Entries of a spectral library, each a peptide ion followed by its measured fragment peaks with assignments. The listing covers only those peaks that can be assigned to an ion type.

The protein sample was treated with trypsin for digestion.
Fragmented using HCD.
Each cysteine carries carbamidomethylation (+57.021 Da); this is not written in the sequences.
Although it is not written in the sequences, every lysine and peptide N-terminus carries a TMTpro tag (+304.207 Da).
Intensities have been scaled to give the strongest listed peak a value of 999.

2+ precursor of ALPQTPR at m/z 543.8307
112.086, 53 immonium R-NH3
158.091, 58 y1-NH3
175.118, 175 y1
255.144, 514 y2-NH3
272.170, 337 y2
305.213, 77 cleaved tag
309.154, 64 internal PQT-H2O
327.164, 340 internal PQT
348.254, 92 a1
356.191, 152 y3-NH3
373.217, 72 y3
376.250, 477 b1
440.248, 46 internal LPQT
461.338, 88 a2
489.333, 999 b2
534.825, 98 parent-H2O++
581.302, 239 y5-NH3
598.328, 374 y5
686.448, 47 a4
711.411, 162 y6
714.443, 256 b4
815.490, 133 b5
How sure: 0.95